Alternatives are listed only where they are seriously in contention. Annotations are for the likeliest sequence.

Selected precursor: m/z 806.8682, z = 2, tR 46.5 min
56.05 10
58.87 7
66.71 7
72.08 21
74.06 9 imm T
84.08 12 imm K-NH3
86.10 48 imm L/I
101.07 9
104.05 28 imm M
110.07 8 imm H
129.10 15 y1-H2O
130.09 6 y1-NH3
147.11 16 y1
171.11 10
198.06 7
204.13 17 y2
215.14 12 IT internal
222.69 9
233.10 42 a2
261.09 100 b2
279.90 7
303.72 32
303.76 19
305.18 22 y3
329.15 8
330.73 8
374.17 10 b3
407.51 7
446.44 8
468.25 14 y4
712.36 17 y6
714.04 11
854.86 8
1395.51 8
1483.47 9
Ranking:
1. MEITSDSHPFYTGK [0.99]
Elemental formula: C71H105N17O24S
Cleavages seen: 7 of 13
Protein match: Large ribosomal subunit protein bL31B (rpmE2, A0A3F3HBW7)
Position in protein: 47-60
Order not shown by the fragments: M1-E2, T4-H8, P9-F10

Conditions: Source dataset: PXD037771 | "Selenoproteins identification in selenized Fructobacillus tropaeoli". Species sampled: Fructobacillus tropaeoli. Sample details: strain: CRL 2034; material: cell-free extract; medium: MRSf; time: 24 h growth; extract: size-exclusion chromatography selenium peak fraction, trypsin digest. The proteins were cleaved with trypsin. Spectra from Q Exactive HF, fragmentation method HCD.